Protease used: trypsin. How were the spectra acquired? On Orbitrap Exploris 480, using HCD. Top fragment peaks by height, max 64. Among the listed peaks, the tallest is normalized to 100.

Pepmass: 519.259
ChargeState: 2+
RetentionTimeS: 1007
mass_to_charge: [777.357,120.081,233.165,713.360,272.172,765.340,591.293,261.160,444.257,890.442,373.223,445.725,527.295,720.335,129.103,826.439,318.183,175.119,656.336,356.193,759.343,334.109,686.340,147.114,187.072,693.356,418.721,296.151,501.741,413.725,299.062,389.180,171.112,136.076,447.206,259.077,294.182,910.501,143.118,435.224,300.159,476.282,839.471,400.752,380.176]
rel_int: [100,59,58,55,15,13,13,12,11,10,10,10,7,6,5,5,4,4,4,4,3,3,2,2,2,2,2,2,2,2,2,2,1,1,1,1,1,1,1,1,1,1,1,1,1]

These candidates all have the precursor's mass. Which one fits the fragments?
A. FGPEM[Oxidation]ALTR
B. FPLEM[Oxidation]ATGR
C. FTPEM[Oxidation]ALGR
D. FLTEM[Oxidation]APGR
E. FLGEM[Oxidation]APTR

Answer E: FLGEM[Oxidation]APTR. Matched b and y ions by option: 3 for A, 3 for B, 3 for C, 6 for D and 12 for E.

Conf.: very strong, 98%
Peak annotations: 175.119 -> y1; 373.223 -> y3; 444.257 -> y4; 591.293 -> y5; 296.151 -> y5(2+); 720.335 -> y6; 777.357 -> y7; 389.180 -> y7(2+); 890.442 -> y8; 445.725 -> y8(2+); 261.160 -> b2; 318.183 -> b3; 356.193 -> y3-17; 527.295 -> y5-64; 656.336 -> y6-64; 713.360 -> y7-64; 759.343 -> y7-18; 380.176 -> y7-18(2+); 826.439 -> y8-64; 413.725 -> y8-64(2+); 233.165 -> a2; 143.118 -> internal-LG-28; 171.112 -> internal-LG; 187.072 -> internal-GE; 300.159 -> internal-LGE; 334.109 -> internal-GEM[Oxidation]; 120.081 -> F immonium